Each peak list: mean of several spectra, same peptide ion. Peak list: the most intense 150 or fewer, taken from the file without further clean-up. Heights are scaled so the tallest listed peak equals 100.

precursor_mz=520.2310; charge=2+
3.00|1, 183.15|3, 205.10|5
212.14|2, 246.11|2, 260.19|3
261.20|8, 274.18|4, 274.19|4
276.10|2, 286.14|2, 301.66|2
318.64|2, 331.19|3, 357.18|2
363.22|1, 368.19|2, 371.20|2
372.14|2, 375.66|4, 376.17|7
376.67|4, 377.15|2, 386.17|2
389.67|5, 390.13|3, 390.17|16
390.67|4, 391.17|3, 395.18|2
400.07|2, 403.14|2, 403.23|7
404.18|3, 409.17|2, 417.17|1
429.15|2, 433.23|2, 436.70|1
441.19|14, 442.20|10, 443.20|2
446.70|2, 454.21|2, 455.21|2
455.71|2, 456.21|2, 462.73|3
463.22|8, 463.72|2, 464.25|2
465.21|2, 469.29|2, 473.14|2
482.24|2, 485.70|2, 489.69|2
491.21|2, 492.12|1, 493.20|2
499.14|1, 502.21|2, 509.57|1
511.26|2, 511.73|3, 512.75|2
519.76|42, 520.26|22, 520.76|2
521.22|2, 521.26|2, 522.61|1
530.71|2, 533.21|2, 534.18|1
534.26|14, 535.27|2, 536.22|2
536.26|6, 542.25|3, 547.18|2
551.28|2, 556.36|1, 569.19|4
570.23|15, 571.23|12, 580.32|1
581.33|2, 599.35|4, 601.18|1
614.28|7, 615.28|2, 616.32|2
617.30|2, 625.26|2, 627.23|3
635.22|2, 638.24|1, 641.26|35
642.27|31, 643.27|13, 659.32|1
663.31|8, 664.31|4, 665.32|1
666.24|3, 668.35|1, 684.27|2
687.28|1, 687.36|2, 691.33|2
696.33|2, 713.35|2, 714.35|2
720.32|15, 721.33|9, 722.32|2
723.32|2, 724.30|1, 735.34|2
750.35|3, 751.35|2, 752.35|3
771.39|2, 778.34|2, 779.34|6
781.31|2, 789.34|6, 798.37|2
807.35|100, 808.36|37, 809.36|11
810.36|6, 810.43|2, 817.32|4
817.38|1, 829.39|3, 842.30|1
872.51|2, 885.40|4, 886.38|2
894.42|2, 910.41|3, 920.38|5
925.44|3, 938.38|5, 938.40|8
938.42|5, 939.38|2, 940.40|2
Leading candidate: TMSGEMEVR
Chance of being right: 99%
Other candidates: none
Modified residues: none | Calculated monoisotopic mass: 1038.4474 Da | Matched intensity: 34% | Bond coverage: 7 of 8 | Order taken from the database: V8-R9
Peaks accounted for: 274.19 y2 | 403.23 y3 | 534.26 y4 | 663.31 y5 | 720.32 y6 | 807.35 y7 | 404.18 y7++ | 938.40 y8 | 377.15 b4 | 789.34 y7-H2O | 395.18 y7-H2O++ | 920.38 y8-H2O | 205.10 a2 | 276.10 internal MSG | 390.13 internal EME | 535.27 y4 M+1 | 664.31 y5 M+1 | 665.32 y5 M+2 | 721.33 y6 M+1 | 722.32 y6 M+2 | 808.36 y7 M+1 | 809.36 y7 M+2 | 810.36 y7 M+3

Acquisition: Derived from Zea mays. These are CID spectra.